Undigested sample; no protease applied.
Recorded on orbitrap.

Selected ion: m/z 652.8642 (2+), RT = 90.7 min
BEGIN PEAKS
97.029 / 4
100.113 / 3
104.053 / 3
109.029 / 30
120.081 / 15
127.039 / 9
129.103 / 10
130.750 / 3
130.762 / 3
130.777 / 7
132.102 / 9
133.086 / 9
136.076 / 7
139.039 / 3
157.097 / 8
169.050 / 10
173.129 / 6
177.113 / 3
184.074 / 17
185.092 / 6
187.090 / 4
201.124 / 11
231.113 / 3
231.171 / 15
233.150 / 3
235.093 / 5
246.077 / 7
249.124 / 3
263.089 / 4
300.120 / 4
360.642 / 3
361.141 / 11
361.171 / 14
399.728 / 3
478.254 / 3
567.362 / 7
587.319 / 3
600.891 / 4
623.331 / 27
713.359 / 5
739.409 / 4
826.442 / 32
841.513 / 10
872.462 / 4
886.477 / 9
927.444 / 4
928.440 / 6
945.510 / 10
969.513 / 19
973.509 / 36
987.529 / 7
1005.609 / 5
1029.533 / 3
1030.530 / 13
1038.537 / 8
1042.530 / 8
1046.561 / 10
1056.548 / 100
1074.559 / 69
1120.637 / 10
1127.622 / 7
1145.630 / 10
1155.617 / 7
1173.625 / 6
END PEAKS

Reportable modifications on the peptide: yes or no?
No, none.

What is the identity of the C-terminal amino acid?
L/I, leucine or isoleucine.

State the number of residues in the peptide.
Length: 12 residues.

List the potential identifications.
SPDGSRLLFTVL
Match confidence: 0.99

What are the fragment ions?
* 120.081 = immonium F
* 132.102 = y1
* 157.097 = a2
* 173.129 = internal-TV-CO
* 185.092 = b2
* 201.124 = internal-TV
* 231.113 = internal-FT-H2O
* 231.171 = y2
* 249.124 = internal-FT
* 300.120 = b3
* 478.254 = b9-H2O^2
* 587.319 = b11^2
* 713.359 = b7
* 826.442 = b8
* 973.509 = b9
* 1005.609 = y9
* 1046.561 = a10
* 1056.548 = b10-H2O
* 1074.559 = b10
* 1120.637 = y10
* 1145.630 = a11
* 1155.617 = b11-H2O
* 1173.625 = b11